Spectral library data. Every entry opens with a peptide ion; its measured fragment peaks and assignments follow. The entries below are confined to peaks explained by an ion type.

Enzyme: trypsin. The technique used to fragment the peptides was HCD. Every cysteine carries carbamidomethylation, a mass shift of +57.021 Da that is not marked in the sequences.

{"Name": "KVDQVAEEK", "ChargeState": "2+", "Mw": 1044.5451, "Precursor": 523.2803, "mz": [147.112, 201.085, 244.092, 258.144, 276.155, 343.159, 343.198, 476.235, 514.766, 575.306, 703.357, 818.388, 899.434, 917.445], "h": [1976, 1110, 1246, 3786, 4443, 1382, 1322, 4223, 1413, 1174, 1053, 9999, 1203, 6279], "ann": ["y1", "int AE", "int DQ", "y2-H2O", "y2", "int VDQ", "b3", "y4", "precursor-NH3++", "y5", "y6", "y7", "b8", "y8"]}
Estimated probability: 99%

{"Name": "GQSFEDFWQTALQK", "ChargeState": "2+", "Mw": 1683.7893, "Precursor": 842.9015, "mz": [147.113, 159.091, 169.061, 186.087, 207.113, 235.108, 242.149, 255.109, 256.091, 257.161, 258.145, 273.119, 275.171, 277.119, 315.145, 364.152, 388.255, 392.146, 402.176, 459.292, 479.175, 560.340, 671.372, 688.398, 857.455, 874.477, 1021.548, 1136.571, 1247.602, 1248.596, 1265.617, 1412.693, 1499.720], "h": [2104, 1831, 5781, 9999, 5463, 3498, 1459, 5190, 2403, 2707, 4013, 4602, 3091, 1286, 1421, 1559, 4406, 1733, 1706, 5698, 1648, 7006, 3437, 5795, 1306, 9340, 5454, 7704, 1255, 1422, 6254, 3174, 4465], "ann": ["y1", "Imm-W", "b2-NH3", "b2", "int SF-CO", "int SF", "int LQ", "b3-H2O", "b3-NH3", "y2-H2O", "y2-NH3", "b3", "y2", "int FE", "int WQ", "int SFE", "y3", "int FED", "b4-H2O", "y4", "int SFED", "y5", "y6-NH3", "y6", "y7-NH3", "y7", "y8", "y9", "y10-H2O", "y10-NH3", "y10", "y11", "y12"]}
Estimated probability: 99%

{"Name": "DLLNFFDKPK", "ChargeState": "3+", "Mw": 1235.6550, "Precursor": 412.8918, "mz": [147.113, 200.139, 201.123, 211.108, 226.154, 228.134, 229.118, 234.124, 244.129, 244.165, 262.118, 267.149, 295.144, 372.260, 375.203, 409.187, 410.168, 448.240, 469.276, 487.288, 538.269, 634.357, 781.423, 878.440, 895.464], "h": [457, 338, 9999, 912, 947, 2322, 1146, 1420, 830, 2485, 482, 545, 279, 954, 299, 283, 427, 534, 238, 1723, 267, 2627, 2136, 636, 1030], "ann": ["y1", "int LN-CO", "a2", "b2-H2O", "y2-H2O", "int LN", "b2", "int NF-CO", "int DK", "y2", "int NF", "int FF-CO", "int FF", "y3", "int LNF", "int NFF", "int FFD", "y7++", "y4-H2O", "y4", "int FFDK", "y5", "y6", "y7-NH3", "y7"]}
Estimated probability: 99%